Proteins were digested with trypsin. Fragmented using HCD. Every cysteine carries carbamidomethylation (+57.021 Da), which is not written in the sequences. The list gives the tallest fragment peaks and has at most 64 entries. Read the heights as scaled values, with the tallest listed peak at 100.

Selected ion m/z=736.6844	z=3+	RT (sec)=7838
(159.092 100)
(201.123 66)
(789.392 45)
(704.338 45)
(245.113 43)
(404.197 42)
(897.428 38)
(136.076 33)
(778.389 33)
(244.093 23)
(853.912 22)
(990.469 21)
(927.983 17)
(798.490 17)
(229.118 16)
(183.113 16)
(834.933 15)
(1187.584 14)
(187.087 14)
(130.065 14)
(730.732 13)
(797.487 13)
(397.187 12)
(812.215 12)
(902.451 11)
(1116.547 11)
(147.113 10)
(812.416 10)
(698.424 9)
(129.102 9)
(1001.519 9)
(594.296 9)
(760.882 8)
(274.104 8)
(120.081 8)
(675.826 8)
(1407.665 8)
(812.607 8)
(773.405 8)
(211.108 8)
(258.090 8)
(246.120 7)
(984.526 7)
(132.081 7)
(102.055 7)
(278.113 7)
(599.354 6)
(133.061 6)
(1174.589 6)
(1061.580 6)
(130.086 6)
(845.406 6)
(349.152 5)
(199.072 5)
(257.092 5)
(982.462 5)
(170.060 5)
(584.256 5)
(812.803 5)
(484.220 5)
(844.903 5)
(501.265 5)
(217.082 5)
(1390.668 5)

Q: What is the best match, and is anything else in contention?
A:
#1 EVWSEGLGYADVENRVPCK | 99%

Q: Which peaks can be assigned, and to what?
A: y1 at 147.11, y3 at 404.20, y6 at 773.41, y7 at 902.45, y8 at 1001.52, y8++ at 501.27, y9 at 1116.55, y10 at 1187.58, y10++ at 594.30, y11++ at 675.83, y12 at 1407.67, y12++ at 704.34, y13++ at 760.88, y14++ at 789.39, y15++ at 853.91, y16++ at 897.43, y17++ at 990.47, b2 at 229.12, y1-H2O at 129.10, y1-NH3 at 130.09, y15-H2O++ at 844.90, y15-NH3++ at 845.41, b2-H2O at 211.11, b3-H2O at 397.19, b4-H2O at 484.22, a1 at 102.06, a2 at 201.12, internal-SE-H2O at 199.07, internal-SE at 217.08, internal-EN at 244.09, internal-PC at 258.09, internal-SEG at 274.10, Y immonium at 136.08, W immonium at 159.09

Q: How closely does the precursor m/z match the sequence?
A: Since the calculated m/z is 736.6845, the error works out to -0.2 ppm.

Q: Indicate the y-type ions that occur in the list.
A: y1, y3, y6, y7, y8, y9, y10, y11, y12, y13, y14, y15, y16 and y17.

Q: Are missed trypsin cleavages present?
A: After R15; 1 in total.

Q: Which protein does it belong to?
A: Serine beta-lactamase-like protein LACTB, mitochondrial (LACTB, P83111), residues 137 to 155.